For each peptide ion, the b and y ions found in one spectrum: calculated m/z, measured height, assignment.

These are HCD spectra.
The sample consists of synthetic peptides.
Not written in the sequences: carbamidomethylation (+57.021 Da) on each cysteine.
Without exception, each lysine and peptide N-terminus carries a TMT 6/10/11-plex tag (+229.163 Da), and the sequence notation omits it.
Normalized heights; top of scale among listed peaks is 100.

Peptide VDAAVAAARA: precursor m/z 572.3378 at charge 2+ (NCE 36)
700.410 (100) = y8+
444.266 (93) = b2+
685.408 (83) = b5+
586.340 (64) = b4+
756.445 (63) = b6+
815.437 (59) = y9+
527.814 (47) = b9++
329.239 (35) = b1+
827.482 (35) = b7+
629.373 (34) = y7+
515.303 (29) = b3+
558.336 (25) = y6+
898.520 (18) = b8+
459.267 (9) = y5+
246.156 (8) = y2+
317.193 (7) = y3+

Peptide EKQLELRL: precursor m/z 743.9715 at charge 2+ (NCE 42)
401.287 (100) = y3+
288.203 (99) = y2+
543.832 (96) = b5++
1086.656 (40) = b5+
479.310 (31) = b4++
359.213 (28) = b1+
844.529 (27) = b3+
600.374 (24) = b6++
530.330 (23) = y4+
678.424 (17) = b7++
716.471 (15) = b2+
957.613 (15) = b4+
564.869 (14) = y7++
1128.730 (14) = y7+
643.414 (11) = y5+
771.472 (11) = y6+

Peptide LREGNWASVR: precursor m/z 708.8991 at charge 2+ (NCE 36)
175.119 (100) = y1+
343.254 (28) = b1+
572.309 (27) = b8++
789.400 (20) = y7+
918.443 (18) = y8+
528.793 (17) = b7++
621.843 (17) = b9++
1143.611 (14) = b8+
1056.579 (9) = b7+
493.274 (8) = b6++
799.462 (7) = b5+
985.542 (7) = b6+
499.355 (6) = b2+
274.187 (5) = y2+
537.776 (5) = y9++
361.219 (4) = y3+
400.235 (4) = b5++
432.257 (3) = y4+
618.336 (3) = y5+

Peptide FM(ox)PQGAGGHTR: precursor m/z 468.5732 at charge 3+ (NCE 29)
655.327 (100) = y7+
524.274 (97) = b2+
527.268 (52) = y5+
598.306 (22) = y6+
377.239 (20) = b1+
440.723 (16) = y9++
264.138 (13) = y5++
328.167 (13) = y7++
299.656 (11) = y6++
175.119 (8) = y1+
470.247 (8) = y4+
806.407 (8) = b5+
413.226 (6) = y3+
783.386 (6) = y8+
749.385 (5) = b4+
276.167 (4) = y2+
235.627 (3) = y4++
392.196 (3) = y8++
880.438 (3) = y9+
207.116 (2) = y3++

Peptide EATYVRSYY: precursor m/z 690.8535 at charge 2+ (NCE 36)
694.361 (100) = b4+
531.298 (53) = b3+
1022.494 (44) = y8+
475.269 (43) = b6++
793.429 (41) = b5+
359.213 (37) = b1+
430.250 (22) = b2+
182.081 (13) = y1+
951.457 (13) = y7+
600.317 (12) = b8++
345.145 (11) = y2+
518.785 (11) = b7++
850.409 (10) = y6+
588.278 (9) = y4+
687.346 (9) = y5+
432.177 (1) = y3+
1036.562 (1) = b7+

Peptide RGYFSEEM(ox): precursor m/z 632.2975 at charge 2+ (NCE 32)
166.053 (100) = y1+
485.253 (79) = b6++
549.775 (78) = b7++
969.499 (38) = b6+
1098.542 (20) = b7+
386.271 (19) = b1+
753.424 (17) = b4+
420.732 (16) = b5++
295.096 (13) = y2+
840.457 (13) = b5+
377.216 (11) = b4++
606.356 (11) = b3+